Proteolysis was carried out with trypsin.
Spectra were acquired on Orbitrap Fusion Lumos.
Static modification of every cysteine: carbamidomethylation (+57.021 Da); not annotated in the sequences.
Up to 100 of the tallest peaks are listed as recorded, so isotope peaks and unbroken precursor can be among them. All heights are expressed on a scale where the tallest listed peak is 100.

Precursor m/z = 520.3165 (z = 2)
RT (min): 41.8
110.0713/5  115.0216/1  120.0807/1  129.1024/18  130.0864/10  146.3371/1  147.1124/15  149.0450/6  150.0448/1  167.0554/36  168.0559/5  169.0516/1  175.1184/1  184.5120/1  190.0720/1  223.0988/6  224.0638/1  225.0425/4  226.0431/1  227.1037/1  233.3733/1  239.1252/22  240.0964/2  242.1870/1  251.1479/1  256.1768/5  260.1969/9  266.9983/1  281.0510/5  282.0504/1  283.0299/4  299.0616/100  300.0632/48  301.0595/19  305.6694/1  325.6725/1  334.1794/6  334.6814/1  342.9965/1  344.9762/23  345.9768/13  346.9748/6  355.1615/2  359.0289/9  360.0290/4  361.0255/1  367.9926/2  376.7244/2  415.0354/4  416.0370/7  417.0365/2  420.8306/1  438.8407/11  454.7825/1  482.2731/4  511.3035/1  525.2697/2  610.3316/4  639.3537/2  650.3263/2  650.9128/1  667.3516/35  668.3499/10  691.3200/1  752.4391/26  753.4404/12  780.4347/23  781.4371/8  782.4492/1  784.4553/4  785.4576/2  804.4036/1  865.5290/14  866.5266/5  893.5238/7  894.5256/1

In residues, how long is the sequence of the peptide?
Number of residues: 9.

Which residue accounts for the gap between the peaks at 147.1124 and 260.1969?
They sit 113.0845 apart, and that matches leucine or isoleucine (L/I) (residue mass 113.0841).

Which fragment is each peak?
y1 147.1124 | y2 260.1969 | y7 784.4553 | b2 256.1768 | b4 482.2731 | b5 610.3316 | b5++ 305.6694 | b6 667.3516 | b6++ 334.1794 | b7 780.4347 | b8 893.5238 | y1-H2O 129.1024 | y1-NH3 130.0864 | y2-H2O 242.1870 | b6-NH3 650.3263 | a6 639.3537 | a7 752.4391 | a8 865.5290 | int PEQ 355.1615 | int PEQGI 525.2697 | b6++ M+1 334.6814 | b6 M+1 668.3499 | a7 M+1 753.4404 | b7 M+1 781.4371 | y7 M+1 785.4576 | a8 M+1 866.5266 | b8 M+1 894.5256

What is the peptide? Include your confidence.
VRPEQGILK (prob. 98%)

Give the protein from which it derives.
3-isopropylmalate dehydrogenase (CKM354_000947300, A0A9P3CV82, Cercospora kikuchii), residues 86 to 94; number of other genes with the same peptide: 1.